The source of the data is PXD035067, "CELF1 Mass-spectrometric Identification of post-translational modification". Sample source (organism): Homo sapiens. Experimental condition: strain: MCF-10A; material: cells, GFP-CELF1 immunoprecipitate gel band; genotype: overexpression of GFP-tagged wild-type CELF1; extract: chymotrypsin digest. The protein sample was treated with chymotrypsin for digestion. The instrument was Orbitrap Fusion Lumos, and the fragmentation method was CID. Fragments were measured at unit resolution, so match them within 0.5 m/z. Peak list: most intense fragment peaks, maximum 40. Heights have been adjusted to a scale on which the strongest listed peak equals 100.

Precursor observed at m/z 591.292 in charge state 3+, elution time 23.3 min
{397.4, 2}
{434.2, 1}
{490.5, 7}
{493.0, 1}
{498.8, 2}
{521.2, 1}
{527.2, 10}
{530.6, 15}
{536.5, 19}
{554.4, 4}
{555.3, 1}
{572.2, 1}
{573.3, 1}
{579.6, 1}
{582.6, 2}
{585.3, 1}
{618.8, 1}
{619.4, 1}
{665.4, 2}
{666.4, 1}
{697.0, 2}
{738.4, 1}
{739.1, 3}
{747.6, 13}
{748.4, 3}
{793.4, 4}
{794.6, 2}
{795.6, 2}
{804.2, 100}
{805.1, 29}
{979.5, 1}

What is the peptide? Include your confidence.
1) KSAM[+15.9949]PEGYVQERTIF (prob. 99%)

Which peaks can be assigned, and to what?
y6 2+: 397.4
b9 2+: 490.5
b13 3+: 498.8
b14-H2O 3+ or b14-NH3 3+: 530.6
y4: 536.5
b10 2+: 554.4
b12 2+: 697.0
b13 2+: 747.6
y6: 793.4
y6 iso1: 794.6
b14 2+: 804.2

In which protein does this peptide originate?
Green fluorescent protein (GFP, P42212, Aequorea victoria), residues 85 to 99.

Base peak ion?
The ion observed at m/z 804.2 is b14 2+. It represents the first 14 residues (KSAMPEGYVQERTI), charge 2+.

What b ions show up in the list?
b9, b10, b12, b13 and b14.